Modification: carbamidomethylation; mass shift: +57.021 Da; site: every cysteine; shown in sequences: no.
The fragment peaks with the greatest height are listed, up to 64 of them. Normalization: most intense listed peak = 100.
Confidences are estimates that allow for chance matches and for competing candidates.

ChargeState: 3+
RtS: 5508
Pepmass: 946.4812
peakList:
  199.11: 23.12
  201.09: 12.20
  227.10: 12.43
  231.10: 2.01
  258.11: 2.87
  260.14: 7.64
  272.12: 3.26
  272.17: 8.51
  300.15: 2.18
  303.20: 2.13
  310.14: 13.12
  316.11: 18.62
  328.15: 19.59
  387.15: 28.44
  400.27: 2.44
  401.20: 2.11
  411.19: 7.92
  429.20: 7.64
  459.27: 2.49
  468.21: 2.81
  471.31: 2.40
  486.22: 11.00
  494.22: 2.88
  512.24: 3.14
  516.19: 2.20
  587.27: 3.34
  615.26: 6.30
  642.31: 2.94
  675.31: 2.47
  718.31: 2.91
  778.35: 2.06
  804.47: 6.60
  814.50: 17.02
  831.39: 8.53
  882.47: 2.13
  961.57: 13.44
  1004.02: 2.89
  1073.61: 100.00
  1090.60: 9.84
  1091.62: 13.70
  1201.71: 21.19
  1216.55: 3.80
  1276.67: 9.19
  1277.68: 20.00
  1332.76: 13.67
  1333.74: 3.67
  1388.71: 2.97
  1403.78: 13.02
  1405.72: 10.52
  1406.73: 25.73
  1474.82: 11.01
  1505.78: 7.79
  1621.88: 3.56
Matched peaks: 459.27 y4; 804.47 y7; 1073.61 y10; 1201.71 y11; 1332.76 y12; 1403.78 y13; 1474.82 y14; 1621.88 y15; 1004.02 y19^2; 199.11 b2; 328.15 b3; 429.20 b4; 587.27 b6; 718.31 b7; 831.39 b8; 1216.55 b12; 310.14 b3-H2O; 411.19 b4-H2O; 512.24 b5-H2O; 300.15 a3; 401.20 a4; 201.09 internal-AE; 227.10 internal-PE; 231.10 internal-ET; 258.11 internal-EQ; 260.14 internal-MK; 486.22 internal-PETTG
Assignment: TPETTGMIGAEQFAAMKPTAFVVNVAR - 0.99
Modifications: none
Elemental formula: C125H201N33O38S2
Calculated monoisotopic mass: 2836.4252 Da
Intensity explained: 59%
Bond coverage: 14 of 26
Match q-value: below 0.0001

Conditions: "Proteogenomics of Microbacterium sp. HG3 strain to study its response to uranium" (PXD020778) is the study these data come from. The sample under study is from Microbacterium sp. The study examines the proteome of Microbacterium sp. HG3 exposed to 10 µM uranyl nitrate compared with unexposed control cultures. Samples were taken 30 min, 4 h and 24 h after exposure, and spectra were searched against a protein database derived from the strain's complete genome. Experimental condition: strain: HG3. The peptides result from digestion with trypsin. Instrument = Q Exactive HF.